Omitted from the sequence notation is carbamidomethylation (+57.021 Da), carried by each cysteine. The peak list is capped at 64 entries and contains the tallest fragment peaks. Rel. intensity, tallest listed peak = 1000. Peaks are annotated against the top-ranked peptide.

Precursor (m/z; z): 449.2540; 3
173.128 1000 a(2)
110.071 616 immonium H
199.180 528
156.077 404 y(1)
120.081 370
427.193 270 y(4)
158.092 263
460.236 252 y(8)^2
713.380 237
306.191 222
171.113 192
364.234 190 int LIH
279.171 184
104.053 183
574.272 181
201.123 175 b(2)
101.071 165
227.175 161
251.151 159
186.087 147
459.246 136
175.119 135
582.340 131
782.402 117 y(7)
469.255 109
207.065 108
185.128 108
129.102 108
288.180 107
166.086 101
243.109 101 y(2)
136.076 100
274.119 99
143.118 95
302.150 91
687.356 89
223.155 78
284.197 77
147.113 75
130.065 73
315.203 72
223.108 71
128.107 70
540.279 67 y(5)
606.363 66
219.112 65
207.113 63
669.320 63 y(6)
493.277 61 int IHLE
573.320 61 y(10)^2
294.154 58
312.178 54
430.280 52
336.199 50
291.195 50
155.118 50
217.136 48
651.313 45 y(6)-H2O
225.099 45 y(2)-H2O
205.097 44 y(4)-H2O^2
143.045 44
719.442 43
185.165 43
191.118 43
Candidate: TVLIHLELPSSH (almost certain, 99%)
Modifications: none
Theoretical neutral mass: 1344.7402 Da
Intensity explained: 38%
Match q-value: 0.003
Neutral mass: 1344.740 Da
Cleavage: one end was not made by the enzyme
Residues whose order the peaks leave open: T1-V2, P9-S10

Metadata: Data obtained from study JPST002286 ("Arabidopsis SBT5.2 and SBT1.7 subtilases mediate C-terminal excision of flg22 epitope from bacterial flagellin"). Recorded for this sample: organism: Arabidopsis thaliana; strain: Columbia; material: leaf apoplastic fluid; genotype: wild type; extract: Lys-C/trypsin digest. Digestion enzyme: trypsin. Fragmentation: HCD; instrument: Q Exactive.